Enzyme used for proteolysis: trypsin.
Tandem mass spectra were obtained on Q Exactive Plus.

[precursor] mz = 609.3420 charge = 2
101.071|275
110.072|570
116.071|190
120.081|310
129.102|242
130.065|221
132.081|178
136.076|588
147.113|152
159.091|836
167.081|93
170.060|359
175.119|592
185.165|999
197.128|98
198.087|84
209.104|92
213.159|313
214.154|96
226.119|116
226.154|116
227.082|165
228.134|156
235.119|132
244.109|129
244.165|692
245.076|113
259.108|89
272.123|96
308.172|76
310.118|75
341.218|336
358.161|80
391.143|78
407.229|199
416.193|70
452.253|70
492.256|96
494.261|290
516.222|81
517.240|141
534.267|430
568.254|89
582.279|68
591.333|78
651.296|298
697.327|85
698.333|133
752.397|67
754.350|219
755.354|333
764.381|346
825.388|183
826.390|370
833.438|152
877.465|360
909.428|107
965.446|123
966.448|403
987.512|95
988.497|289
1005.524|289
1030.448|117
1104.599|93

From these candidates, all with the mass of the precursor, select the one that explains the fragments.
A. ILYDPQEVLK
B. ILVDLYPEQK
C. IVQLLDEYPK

Answer: C, IVQLLDEYPK.

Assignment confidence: firm
Ion assignments: 147.113 [y1]; 244.165 [y2]; 407.229 [y3]; 651.296 [y5]; 764.381 [y6]; 877.465 [y7]; 1005.524 [y8]; 1104.599 [y9]; 213.159 [b2]; 341.218 [b3]; 129.102 [y1-H2O]; 226.154 [y2-H2O]; 987.512 [y8-H2O]; 988.497 [y8-NH3]; 494.261 [y8-H2O(2+)]; 185.165 [a2]; 358.161 [internal LDE]; 101.071 [imm Q]; 136.076 [imm Y]